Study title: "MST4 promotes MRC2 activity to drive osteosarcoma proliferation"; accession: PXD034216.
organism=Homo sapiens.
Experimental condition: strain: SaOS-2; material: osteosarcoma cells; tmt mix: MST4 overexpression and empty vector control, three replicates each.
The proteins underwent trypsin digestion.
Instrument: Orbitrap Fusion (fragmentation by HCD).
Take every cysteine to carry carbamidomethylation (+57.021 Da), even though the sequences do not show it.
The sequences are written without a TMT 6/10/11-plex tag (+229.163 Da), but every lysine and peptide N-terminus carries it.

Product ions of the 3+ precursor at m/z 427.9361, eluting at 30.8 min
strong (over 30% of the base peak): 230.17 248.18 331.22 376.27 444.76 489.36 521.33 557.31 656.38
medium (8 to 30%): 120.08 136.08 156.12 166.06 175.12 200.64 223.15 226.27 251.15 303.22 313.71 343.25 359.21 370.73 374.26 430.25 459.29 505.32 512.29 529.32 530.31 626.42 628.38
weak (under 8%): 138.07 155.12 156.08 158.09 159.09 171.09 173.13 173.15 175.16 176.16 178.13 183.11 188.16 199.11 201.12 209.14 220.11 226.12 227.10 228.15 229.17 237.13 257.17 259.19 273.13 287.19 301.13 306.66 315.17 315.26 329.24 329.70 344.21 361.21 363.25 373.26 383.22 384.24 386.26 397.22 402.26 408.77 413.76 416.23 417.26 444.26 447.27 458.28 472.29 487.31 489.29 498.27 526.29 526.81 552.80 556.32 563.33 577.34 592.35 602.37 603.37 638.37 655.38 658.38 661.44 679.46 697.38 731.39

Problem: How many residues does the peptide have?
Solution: Number of residues: 7.

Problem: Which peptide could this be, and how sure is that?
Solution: TPEVHLK, probability 95%

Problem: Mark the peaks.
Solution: tag ion at 230.17 | a(1) at 303.22 | y(3)^2+ at 313.71 | b(1) at 331.22 | y(1) at 376.27 | b(5)^2+ at 397.22 | b(6)-H2O^2+ at 444.76 | y(2) at 489.36 | a(3) at 529.32 | b(3) at 557.31 | y(3) at 626.42 | a(4) at 628.38 | b(4)-H2O at 638.37 | b(4) at 656.38

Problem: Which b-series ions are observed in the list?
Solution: b1, b3, b4 and b5.

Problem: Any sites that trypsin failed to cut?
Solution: The peptide contains none.